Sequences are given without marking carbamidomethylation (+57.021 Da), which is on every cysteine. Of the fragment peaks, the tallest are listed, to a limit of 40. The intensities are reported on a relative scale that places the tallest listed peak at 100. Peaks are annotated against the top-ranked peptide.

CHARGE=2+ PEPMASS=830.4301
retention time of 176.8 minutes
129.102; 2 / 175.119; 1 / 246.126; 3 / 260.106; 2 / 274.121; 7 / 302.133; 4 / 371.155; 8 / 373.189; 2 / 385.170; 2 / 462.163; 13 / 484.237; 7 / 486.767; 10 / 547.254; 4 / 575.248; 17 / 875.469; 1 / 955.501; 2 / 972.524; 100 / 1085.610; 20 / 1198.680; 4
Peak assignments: {"y1": 175.12, "int CI-CO": 246.13, "int VC": 260.11, "int CI": 274.12, "b3": 302.13, "int VCI": 373.19, "b4": 462.16, "y9++": 486.77, "a5": 547.25, "b5": 575.25, "y8": 875.47, "y9-NH3": 955.50, "y9": 972.52, "y10": 1085.61, "y11": 1198.68}
Candidate: SDVCIIPPNSFALAR (confidence 0.90)
PTMs: only the fixed ones | Monoisotopic mass: 1658.8450 Da | Precursor error: +0.4 ppm | Matched intensity: 91% | Source protein: dCTP deaminase (dcd, Q88NV4) | Protein positions: 79-93 | Species: Pseudomonas putida | Neutral mass: 1658.846 Da | Stretches of unproven order: S1-V3, P8-A14

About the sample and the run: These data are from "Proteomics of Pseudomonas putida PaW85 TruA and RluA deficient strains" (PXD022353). Organism: Pseudomonas putida KT2440. Experimental condition: strain: PaW85 (KT2440 isogenic); material: whole cells; genotype: wild type; medium: M9 glucose + casamino acids; time: mid-log phase. Digest: trypsin. Spectra were acquired on LTQ Orbitrap XL.